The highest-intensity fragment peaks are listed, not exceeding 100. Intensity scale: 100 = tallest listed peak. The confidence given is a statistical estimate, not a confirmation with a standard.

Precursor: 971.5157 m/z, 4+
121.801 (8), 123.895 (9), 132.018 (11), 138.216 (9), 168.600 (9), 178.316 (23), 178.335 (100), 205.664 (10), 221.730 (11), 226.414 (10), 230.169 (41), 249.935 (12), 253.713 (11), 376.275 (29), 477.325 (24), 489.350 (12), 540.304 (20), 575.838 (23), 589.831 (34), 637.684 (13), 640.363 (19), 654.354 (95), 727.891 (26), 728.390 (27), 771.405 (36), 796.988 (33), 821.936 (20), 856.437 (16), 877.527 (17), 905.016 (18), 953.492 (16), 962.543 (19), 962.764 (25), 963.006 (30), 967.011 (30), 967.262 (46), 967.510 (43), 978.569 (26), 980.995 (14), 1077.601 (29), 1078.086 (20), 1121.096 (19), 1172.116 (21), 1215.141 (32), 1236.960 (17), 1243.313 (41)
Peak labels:
  230.169 tag ion
  376.275 y1
  477.325 y2
  540.304 b6++
  589.831 b7++
  654.354 b8++
  727.891 b9++
  728.390 b9++ 13C
  771.405 b10++
  796.988 y11++
  821.936 b11++
  856.437 b12-H2O++
  877.527 y6
  905.016 y13++
  967.011 parent-H2O++++
  967.262 parent-NH3++++
  967.510 parent-NH3++++ 13C
  978.569 y7
  980.995 b15++
  1077.601 y17++
  1121.096 y18++
  1215.141 y20++
Peptide call: [TMT6plex]-TK[TMT6plex]SC[Carbamidomethyl]SGVEFSTSGSSNTDTGK[TMT6plex]VTGTLETK[TMT6plex] [99%]
Molecular formula: C152[13C]16H280N38[15N]4O59S | Calculated monoisotopic mass: 3882.0340 Da | Bond coverage: 14 of 28 | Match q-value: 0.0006 | Organism: Homo sapiens | Measured neutral mass: 3882.034 Da | Residues the ladder does not order: T1-G6, G13-S15, T17-D18, T19-V22, G24-E27

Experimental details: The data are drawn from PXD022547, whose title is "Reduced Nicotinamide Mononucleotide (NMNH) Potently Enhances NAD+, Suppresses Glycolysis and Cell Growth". The biological source of the sample is Homo sapiens. The sample: material: cultured cells. The proteins were cleaved with trypsin. Fragmentation by HCD; spectra measured on Orbitrap Fusion Lumos.